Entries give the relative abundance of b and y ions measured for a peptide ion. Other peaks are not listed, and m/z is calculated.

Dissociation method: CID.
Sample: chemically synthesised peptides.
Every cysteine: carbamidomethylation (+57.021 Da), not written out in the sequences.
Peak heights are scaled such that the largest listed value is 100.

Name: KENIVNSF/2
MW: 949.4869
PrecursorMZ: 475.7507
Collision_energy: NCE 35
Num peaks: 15
166.086 22 y1
243.140 1 b4^2
253.118 32 y2
258.145 5 b2
292.674 1 b5^2
367.161 44 y3
372.188 4 b3
393.211 19 b7^2
485.272 59 b4
579.314 4 y5
584.340 100 b5
693.357 3 y6
698.383 37 b6
785.415 41 b7
822.399 1 y7

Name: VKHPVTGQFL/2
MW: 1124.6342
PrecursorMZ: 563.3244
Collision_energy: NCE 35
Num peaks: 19
228.171 16 b2
279.170 20 y2
281.179 1 b5^2
360.214 1 b7^2
365.230 12 b3
407.229 2 y3
424.243 8 b8^2
462.282 4 b4
464.250 3 y4
497.777 100 b9^2
513.790 5 y9^2
662.398 11 b6
664.366 4 y6
719.420 3 b7
761.419 50 y7
847.478 33 b8
898.478 55 y8
994.547 5 b9
1026.573 1 y9

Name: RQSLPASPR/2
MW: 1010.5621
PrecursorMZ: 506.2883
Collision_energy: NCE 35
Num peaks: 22
175.119 19 y1
243.145 1 b4^2
264.150 2 y5^2
272.172 17 y2
285.167 5 b2
291.672 1 b5^2
320.692 1 y6^2
327.190 2 b6^2
359.204 5 y3
372.199 6 b3
419.233 15 b8^2
428.238 1 y8^2
430.241 2 y4
485.283 50 b4
527.294 37 y5
582.336 2 b5
640.378 17 y6
653.373 33 b6
727.410 40 y7
740.405 100 b7
837.458 20 b8
855.468 79 y8

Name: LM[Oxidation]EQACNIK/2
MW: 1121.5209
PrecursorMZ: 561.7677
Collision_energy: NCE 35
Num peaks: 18
260.197 4 y2
261.127 16 b2
303.157 1 y5^2
367.187 1 y6^2
374.240 7 y3
390.169 9 b3
431.708 1 y7^2
505.226 20 y8^2
518.228 8 b4
534.270 16 y4
589.265 6 b5
605.308 25 y5
733.366 19 y6
749.296 3 b6
862.409 100 y7
863.339 38 b7
976.423 9 b8
1009.444 2 y8

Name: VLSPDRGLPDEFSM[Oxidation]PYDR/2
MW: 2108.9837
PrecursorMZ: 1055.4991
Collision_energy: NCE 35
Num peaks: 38
300.192 1 b3
397.245 1 b4
453.209 1 y3
468.269 1 b9^2
512.271 2 b5
550.262 9 y4
588.237 1 y9^2
590.304 1 b11^2
663.838 2 b12^2
668.373 10 b6
693.306 1 y11^2
697.297 2 y5
707.354 1 b13^2
721.816 3 y12^2
725.394 3 b7
780.872 1 b14^2
784.329 2 y6
799.867 100 y13^2
829.398 1 b15^2
838.478 16 b8
905.907 9 y15^2
910.930 2 b16^2
931.398 14 y7
935.531 4 b9
968.443 3 b17^2
1005.965 4 y17^2
1050.558 24 b10
1060.440 6 y8
1175.467 3 y9
1179.600 18 b11
1272.520 13 y10
1326.669 5 b12
1385.604 4 y11
1413.701 4 b13
1442.626 9 y12
1560.736 8 b14
1713.754 1 y14
1935.879 29 b17

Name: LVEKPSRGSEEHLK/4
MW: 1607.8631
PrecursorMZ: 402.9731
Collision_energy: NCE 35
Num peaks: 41
133.090 1 y3^3
147.113 7 y1
176.104 1 y4^3
199.132 7 y3^2
213.160 29 b2
248.129 1 y6^3
260.197 10 y2
263.653 16 y4^2
267.136 1 y7^3
284.179 1 b5^2
319.170 2 y8^3
328.174 1 y5^2
342.202 4 b3
380.532 22 y10^3
397.256 15 y3
400.201 1 y7^2
405.745 1 b7^2
423.230 27 y11^3
434.256 1 b8^2
450.565 11 b12^3
470.297 8 b4
477.772 1 b9^2
478.251 11 y8^2
521.767 12 y9^2
526.298 4 y4
542.293 47 b10^2
567.350 1 b5
570.294 100 y10^2
606.815 6 b11^2
634.341 20 y11^2
654.382 1 b6
655.341 1 y5
675.344 14 b12^2
698.863 6 y12^2
742.373 2 y6
799.394 1 y7
810.483 1 b7
955.496 1 y8
1042.528 1 y9
1083.579 1 b10
1139.580 1 y10